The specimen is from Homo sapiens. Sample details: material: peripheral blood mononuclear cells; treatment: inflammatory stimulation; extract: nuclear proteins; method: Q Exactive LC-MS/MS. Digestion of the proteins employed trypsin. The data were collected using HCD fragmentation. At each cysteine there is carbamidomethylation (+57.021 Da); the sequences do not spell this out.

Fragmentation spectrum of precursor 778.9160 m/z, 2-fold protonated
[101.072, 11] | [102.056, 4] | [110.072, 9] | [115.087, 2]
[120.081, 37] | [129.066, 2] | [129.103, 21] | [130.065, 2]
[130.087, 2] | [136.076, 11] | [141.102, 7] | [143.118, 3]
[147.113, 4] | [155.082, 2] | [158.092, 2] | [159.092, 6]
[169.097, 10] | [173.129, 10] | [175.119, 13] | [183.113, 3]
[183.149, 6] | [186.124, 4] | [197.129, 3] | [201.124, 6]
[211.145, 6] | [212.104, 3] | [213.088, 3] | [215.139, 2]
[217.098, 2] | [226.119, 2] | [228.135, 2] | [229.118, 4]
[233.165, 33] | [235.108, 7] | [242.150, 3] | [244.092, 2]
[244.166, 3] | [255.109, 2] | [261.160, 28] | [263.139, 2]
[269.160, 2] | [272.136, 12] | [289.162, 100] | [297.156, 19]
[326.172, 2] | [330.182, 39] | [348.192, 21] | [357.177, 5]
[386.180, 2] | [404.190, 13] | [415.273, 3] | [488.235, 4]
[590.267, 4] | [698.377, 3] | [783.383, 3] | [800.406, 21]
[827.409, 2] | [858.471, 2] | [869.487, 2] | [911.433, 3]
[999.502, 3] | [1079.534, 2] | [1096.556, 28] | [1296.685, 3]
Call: LFSLPAQPLWN(deam)NR - 98%
Modified residues: deamidation on N11
Calculated mass: 1555.8147 Da
Precursor error: +1.8 ppm
Matched intensity: 78%
Cleavages seen: 9 of 12
Protein: Double-strand-break repair protein rad21 homolog (RAD21, O60216)
Taxon: Homo sapiens
Fragment assignments: 101.072 [imm. Q], 120.081 [imm. F], 141.102 [internal-PA-28], 158.092 [y1-17], 159.092 [imm. W], 169.097 [internal-PA], 173.129 [internal-SL-28], 175.119 [y1], 183.113 [internal-SL-18], 183.149 [internal-LP-28], 201.124 [internal-SL], 211.145 [internal-LP], 217.098 [internal-FS-18], 226.119 [internal-QP], 233.165 [a2], 235.108 [internal-FS], 261.160 [b2], 272.136 [y2-17], 289.162 [y2], 297.156 [internal-PAQ], 330.182 [b3-18], 348.192 [b3], 386.180 [y3-18], 404.190 [y3], 590.267 [y4], 783.383 [y6-17], 800.406 [y6], 911.433 [y7-17], 999.502 [y8], 1079.534 [y9-17], 1096.556 [y9]